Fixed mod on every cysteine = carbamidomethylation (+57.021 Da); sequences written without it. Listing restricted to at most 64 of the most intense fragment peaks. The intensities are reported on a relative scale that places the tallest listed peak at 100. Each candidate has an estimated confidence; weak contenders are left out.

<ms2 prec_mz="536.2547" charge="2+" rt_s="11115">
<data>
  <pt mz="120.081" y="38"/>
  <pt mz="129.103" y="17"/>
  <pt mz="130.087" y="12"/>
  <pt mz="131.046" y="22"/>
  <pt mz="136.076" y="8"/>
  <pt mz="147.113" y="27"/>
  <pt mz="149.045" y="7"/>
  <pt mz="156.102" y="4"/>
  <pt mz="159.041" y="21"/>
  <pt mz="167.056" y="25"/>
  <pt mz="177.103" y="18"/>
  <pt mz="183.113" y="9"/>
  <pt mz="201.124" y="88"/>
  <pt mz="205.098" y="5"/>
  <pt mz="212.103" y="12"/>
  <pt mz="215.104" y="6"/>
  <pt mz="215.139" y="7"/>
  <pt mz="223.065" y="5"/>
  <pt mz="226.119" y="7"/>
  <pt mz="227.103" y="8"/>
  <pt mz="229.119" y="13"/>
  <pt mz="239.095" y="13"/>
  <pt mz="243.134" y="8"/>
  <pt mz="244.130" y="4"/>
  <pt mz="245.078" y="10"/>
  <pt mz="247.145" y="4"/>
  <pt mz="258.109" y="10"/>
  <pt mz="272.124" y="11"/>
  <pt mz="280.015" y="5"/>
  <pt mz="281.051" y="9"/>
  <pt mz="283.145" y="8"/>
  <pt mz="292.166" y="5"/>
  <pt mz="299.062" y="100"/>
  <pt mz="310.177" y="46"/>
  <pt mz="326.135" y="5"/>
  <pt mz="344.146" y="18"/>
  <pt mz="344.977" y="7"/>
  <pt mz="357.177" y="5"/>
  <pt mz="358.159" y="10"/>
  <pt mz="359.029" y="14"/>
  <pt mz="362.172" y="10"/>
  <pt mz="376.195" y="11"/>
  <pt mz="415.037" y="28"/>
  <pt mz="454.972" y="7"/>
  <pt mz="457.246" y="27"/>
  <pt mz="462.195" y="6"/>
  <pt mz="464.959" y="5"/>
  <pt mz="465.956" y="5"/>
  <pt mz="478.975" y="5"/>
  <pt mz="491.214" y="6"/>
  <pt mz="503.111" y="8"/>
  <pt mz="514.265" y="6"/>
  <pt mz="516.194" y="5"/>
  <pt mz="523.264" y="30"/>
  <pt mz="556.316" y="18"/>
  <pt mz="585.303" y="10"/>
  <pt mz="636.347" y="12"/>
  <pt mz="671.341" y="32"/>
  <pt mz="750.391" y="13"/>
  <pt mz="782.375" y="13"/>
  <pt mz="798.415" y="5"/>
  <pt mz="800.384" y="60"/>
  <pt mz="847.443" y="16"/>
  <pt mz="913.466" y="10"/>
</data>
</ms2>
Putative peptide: (+43.01)-DIEDVFYK - confident, 99%
Modifications: carbamylation on the N-terminus
Chemical formula: C49H70N10O17
Calculated mass: 1070.4920 Da
Precursor error: +2.6 ppm
Matched intensity: 43%
Bonds covered: 7 of 7
From protein: Serine/arginine-rich splicing factor 1 (SRSF1, Q07955)
Position in protein: 31-38
Measured neutral mass: 1070.495 Da
Stretches of unproven order: none
Marked peaks: {"800.384": "y6", "310.177": "y2", "120.081": "immonium F", "671.341": "y5", "147.113": "y1", "457.246": "y3", "131.046": "a1", "159.041": "b1", "344.146": "internal EDV", "556.316": "y4", "129.103": "y1-H2O", "782.375": "y6-H2O", "130.087": "y1-NH3", "272.124": "b2", "913.466": "y7", "358.159": "internal IED", "362.172": "internal DVF", "136.076": "immonium Y", "491.214": "internal EDVF", "292.166": "y2-H2O", "516.194": "b4", "326.135": "internal EDV-H2O", "244.130": "a2"}

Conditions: The biological material was derived from Homo sapiens. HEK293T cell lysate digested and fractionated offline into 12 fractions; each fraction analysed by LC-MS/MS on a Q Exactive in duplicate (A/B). The sample: strain: HEK293T; material: cells; method: Q Exactive, data-dependent MS/MS. Cleaved with trypsin. The data were collected using HCD fragmentation.